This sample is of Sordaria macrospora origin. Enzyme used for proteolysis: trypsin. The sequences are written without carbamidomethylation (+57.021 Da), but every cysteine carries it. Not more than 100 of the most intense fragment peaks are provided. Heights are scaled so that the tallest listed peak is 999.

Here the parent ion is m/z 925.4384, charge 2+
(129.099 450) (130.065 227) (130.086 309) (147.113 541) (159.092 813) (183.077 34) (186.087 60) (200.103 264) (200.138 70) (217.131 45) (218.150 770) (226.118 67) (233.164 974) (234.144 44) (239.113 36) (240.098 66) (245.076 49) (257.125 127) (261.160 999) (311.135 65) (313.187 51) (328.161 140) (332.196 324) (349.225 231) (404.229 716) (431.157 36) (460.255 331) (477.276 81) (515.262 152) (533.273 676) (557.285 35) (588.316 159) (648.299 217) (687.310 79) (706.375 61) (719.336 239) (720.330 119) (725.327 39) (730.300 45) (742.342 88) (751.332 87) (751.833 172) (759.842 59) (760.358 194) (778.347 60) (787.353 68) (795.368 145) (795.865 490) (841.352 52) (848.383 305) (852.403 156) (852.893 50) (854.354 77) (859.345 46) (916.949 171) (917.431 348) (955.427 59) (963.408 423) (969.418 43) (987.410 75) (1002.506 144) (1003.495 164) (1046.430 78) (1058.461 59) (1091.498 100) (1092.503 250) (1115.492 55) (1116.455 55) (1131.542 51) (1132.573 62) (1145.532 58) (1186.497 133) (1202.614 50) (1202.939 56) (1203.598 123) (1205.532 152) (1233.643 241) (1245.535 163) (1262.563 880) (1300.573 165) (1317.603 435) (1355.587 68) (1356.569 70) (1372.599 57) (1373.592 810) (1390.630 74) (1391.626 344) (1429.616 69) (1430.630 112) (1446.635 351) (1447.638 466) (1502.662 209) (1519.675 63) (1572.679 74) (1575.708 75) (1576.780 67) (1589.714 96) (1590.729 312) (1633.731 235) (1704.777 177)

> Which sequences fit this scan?
  FLAQQGNKDEADEWAK (confidence 99%)

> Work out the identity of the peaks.
130.09,y1-NH3
147.11,y1
159.09,immonium W
186.09,int. QG
200.10,int. AQ
200.14,y2-H2O
218.15,y2
233.16,a2
245.08,int. DE
257.13,int. QQ
261.16,b2
313.19,int. LAQ
328.16,int. AQQ
332.20,b3
404.23,y3
431.16,int. DEW
460.26,b4
515.26,y4-H2O
533.27,y4
588.32,b5
648.30,y5
687.31,y12-NH3++
719.34,y6
742.34,b7-NH3
751.33,y13-NH3++
759.84,y13++
795.37,y14++
848.38,y7
963.41,y8
1002.51,b9
1091.50,y9
1131.54,b10
1205.53,y10
1245.54,y11-NH3
1262.56,y11
1300.57,b12-NH3
1317.60,b12
1372.60,y12-H2O
1373.59,y12-NH3
1390.63,y12
1429.62,b13-NH3
1430.63,b13-NH3 iso1
1446.64,b13
1447.64,b13 iso1
1572.68,y14-NH3
1589.71,y14

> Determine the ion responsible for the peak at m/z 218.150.
m/z 218.150 is assigned as y2, that is, the last 2 residues (AK), charge 1+.

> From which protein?
Trehalase (SMACR_00220, A0A8S9A3Y8), residues 389 to 404.

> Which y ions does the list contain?
y1, y2, y3, y4, y5, y6, y7, y8, y9, y10, y11, y12, y13 and y14.